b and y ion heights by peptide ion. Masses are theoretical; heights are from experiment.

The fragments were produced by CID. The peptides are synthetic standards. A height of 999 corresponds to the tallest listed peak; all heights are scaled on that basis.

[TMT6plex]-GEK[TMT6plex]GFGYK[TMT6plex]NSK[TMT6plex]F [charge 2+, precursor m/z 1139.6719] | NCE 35
[416.234 60] b2
[523.344 70] y2
[610.376 110] y3
[622.874 10] y6++
[651.385 20] y7++
[724.419 150] y4
[753.429 40] y9++
[773.492 200] b3
[777.966 70] b8++
[830.514 180] b4
[834.987 200] b9++
[878.503 100] b10++
[932.058 819] y10++
[977.582 210] b5
[996.580 150] y11++
[1034.604 170] b6
[1057.132 999] b11++
[1081.677 250] y5
[1197.667 150] b7
[1244.740 80] y6
[1301.762 320] y7
[1448.830 110] y8
[1505.852 320] y9
[1554.925 130] b8
[1668.968 140] b9
[1756.000 40] b10
[1863.110 90] y10
[1992.152 20] y11

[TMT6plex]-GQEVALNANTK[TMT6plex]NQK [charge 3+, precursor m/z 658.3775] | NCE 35
[275.171 20] y2
[287.192 30] b1
[373.740 240] y4++
[389.214 80] y3
[415.250 100] b2
[424.264 110] y5++
[481.285 120] y6++
[516.804 90] y7++
[544.293 320] b3
[573.825 110] y8++
[630.367 999] y9++
[643.361 789] b4
[665.886 30] y10++
[714.398 549] b5
[715.420 270] y11++
[746.472 110] y4
[779.941 10] y12++
[792.959 390] b11++
[827.482 310] b6
[847.520 130] y5
[849.981 320] b12++
[914.010 200] b13++
[941.525 160] b7
[961.563 120] y6
[1012.562 100] b8
[1032.600 70] y7
[1126.605 30] b9
[1146.643 70] y8

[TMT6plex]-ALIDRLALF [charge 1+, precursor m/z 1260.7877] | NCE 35
[414.291 100] b2
[527.375 120] b3
[619.393 939] y5
[642.402 340] b4
[734.420 40] y6
[798.503 190] b5
[847.504 20] y7
[911.588 80] b6
[960.588 50] y8
[982.625 250] b7
[1095.709 999] b8

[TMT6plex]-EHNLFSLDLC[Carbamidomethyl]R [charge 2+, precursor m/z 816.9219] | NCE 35
[335.150 20] y2
[359.213 180] b1
[435.737 30] b5++
[448.234 669] y3
[479.253 20] b6++
[496.272 90] b2
[563.261 80] y4
[593.309 250] b8++
[610.315 210] b3
[637.819 50] y10++
[649.851 50] b9++
[676.345 30] y5
[723.399 290] b4
[729.866 50] b10++
[763.377 270] y6
[870.467 270] b5
[910.445 200] y7
[957.499 110] b6
[1023.529 200] y8
[1070.583 70] b7
[1137.572 230] y9
[1185.610 999] b8
[1274.631 280] y10
[1298.694 80] b9
[1458.725 60] b10

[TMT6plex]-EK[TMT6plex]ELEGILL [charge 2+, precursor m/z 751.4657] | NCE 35
[358.270 50] y3
[359.213 20] b1
[479.802 30] b4++
[544.334 150] y5
[572.834 300] b6++
[629.376 959] b7++
[657.418 90] y6
[685.918 999] b8++
[716.471 20] b2
[845.513 10] b3
[958.597 20] b4
[1087.640 20] b5
[1143.719 20] y8
[1144.661 20] b6
[1257.745 20] b7

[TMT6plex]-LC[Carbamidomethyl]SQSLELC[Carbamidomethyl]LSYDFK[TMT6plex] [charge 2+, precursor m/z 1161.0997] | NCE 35
[343.254 40] b1
[376.276 130] y1
[503.285 120] b2
[523.344 999] y2
[590.317 80] b3
[638.371 150] y3
[718.376 260] b4
[801.434 190] y4
[802.416 50] y11++
[805.408 270] b5
[888.466 400] y5
[918.492 270] b6
[1001.551 250] y6
[1047.534 889] b7
[1160.618 30] b8
[1161.581 40] y7
[1274.665 460] y8
[1320.649 260] b9
[1403.708 300] y9
[1433.733 200] b10
[1516.792 160] y10
[1520.765 110] b11
[1603.824 220] y11
[1683.828 20] b12
[1731.882 40] y12
[1798.855 659] b13
[1818.915 90] y13
[1945.924 80] b14
[1978.945 100] y14

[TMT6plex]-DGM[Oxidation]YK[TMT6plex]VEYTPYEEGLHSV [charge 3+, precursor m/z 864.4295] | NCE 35
[342.177 60] y3
[345.197 60] b1
[512.283 40] y5
[535.291 40] b5++
[584.825 60] b6++
[641.325 40] y6
[649.347 140] b7++
[730.878 160] b8++
[770.368 60] y7
[781.402 360] b9++
[911.460 100] b11++
[975.982 140] b12++
[1030.484 80] y9
[1040.503 280] b13++
[1069.575 539] b5
[1124.046 40] y17++
[1125.556 999] b15++
[1131.532 20] y10
[1294.595 40] y11
[1561.797 20] b9

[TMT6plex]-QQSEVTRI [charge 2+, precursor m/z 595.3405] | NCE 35
[358.229 250] b1
[486.287 250] b2
[488.319 583] y4
[529.793 916] b7++
[573.319 333] b3
[702.362 999] b4
[704.394 166] y6
[801.430 666] b5
[832.452 250] y7
[902.478 250] b6

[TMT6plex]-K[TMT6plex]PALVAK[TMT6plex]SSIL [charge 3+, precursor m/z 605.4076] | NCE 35
[294.218 481] b1++
[378.263 555] b3++
[434.805 999] b4++
[484.339 925] b5++
[519.857 296] b6++
[587.428 481] b1
[614.397 37] y10++
[684.481 74] b2
[698.486 333] b7++
[742.002 148] b8++
[755.518 74] b3
[776.508 333] y5
[785.518 333] b9++
[842.060 111] b10++
[847.545 592] y6
[868.602 111] b4
[946.613 296] y7
[967.670 74] b5
[1059.698 74] y8
[1227.787 333] y10